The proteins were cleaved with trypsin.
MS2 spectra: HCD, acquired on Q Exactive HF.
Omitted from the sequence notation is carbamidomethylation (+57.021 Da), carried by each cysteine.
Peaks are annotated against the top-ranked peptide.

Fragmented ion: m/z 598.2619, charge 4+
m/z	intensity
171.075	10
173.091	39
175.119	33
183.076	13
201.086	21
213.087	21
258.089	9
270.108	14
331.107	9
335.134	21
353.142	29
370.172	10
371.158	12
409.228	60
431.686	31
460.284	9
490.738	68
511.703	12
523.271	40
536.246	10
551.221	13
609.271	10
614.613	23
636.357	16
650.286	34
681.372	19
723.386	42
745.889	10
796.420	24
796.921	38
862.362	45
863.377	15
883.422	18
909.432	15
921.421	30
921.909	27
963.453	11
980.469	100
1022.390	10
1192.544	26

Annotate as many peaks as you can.
175.119 [y1]; 409.228 [y3]; 523.271 [y4]; 636.357 [y5]; 723.386 [y6]; 883.422 [y7]; 980.469 [y8]; 490.738 [y8²⁺]; 1192.544 [y10]; 921.421 [y16²⁺]; 614.613 [y16³⁺]; 201.086 [b2]; 963.453 [y8-NH3]; 183.076 [b2-H2O]; 270.108 [b3-H2O]; 371.158 [b4-H2O]; 173.091 [a2]; 213.087 [internal PD]; 258.089 [internal CP]; 536.246 [internal PDVSH]; 650.286 [internal PDVSHN]

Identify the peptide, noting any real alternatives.
EASTCPDVSHNPDPCSLNPHR 0.99

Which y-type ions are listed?
y1, y3, y4, y5, y6, y7, y8, y10 and y16.